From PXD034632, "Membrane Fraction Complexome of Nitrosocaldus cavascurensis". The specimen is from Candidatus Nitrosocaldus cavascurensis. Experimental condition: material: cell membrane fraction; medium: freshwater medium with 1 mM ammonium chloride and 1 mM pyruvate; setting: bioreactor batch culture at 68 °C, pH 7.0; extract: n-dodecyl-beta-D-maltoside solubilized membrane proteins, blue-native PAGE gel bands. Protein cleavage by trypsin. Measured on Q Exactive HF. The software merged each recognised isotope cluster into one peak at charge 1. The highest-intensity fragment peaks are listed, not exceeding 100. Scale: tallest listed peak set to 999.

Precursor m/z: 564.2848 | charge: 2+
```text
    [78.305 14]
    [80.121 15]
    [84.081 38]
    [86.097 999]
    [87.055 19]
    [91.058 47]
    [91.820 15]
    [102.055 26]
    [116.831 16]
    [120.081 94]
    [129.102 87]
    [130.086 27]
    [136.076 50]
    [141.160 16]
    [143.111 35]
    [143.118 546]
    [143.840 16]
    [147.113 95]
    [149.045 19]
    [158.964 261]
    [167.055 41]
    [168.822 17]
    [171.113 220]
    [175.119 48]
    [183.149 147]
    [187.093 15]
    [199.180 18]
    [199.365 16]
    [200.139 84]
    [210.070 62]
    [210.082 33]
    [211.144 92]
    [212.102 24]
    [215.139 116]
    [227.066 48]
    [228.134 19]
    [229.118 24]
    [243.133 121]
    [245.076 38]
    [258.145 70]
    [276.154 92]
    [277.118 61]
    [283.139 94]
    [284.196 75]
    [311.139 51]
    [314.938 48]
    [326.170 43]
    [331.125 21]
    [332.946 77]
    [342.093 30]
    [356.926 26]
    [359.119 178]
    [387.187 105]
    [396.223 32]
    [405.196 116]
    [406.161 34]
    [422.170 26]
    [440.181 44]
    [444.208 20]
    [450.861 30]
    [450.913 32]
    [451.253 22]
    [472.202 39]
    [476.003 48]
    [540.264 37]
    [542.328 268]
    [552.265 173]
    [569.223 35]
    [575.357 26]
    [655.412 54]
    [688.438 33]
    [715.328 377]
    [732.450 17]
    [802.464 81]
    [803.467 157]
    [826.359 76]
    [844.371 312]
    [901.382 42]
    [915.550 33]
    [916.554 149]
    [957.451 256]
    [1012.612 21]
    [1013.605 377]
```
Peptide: GLLEYFEEK
ID confidence: 0.99
Formula: C53H78N10O17; Backbone bonds with an ion: 7 of 8; Species: Candidatus Nitrosocaldus; Observed mass: 1126.555 Da
Peak assignments:
* 84.081 = immonium K-NH3
* 86.097 = immonium L/I
* 102.055 = immonium E
* 120.081 = immonium F
* 129.102 = y1-H2O
* 130.086 = y1-NH3
* 136.076 = immonium Y
* 143.118 = a2
* 147.113 = y1
* 171.113 = b2
* 215.139 = int(LE-CO)
* 243.133 = int(LE)
* 258.145 = y2-H2O
* 276.154 = y2
* 277.118 = int(FE)
* 284.196 = b3
* 311.139 = int(YF)
* 387.187 = y3-H2O
* 405.196 = y3
* 406.161 = int(FEE)
* 422.170 = int(EYF-H2O)
* 440.181 = int(EYF)
* 552.265 = y4
* 569.223 = int(EYFE)
* 715.328 = y5
* 826.359 = y6-H2O
* 844.371 = y6
* 957.451 = y7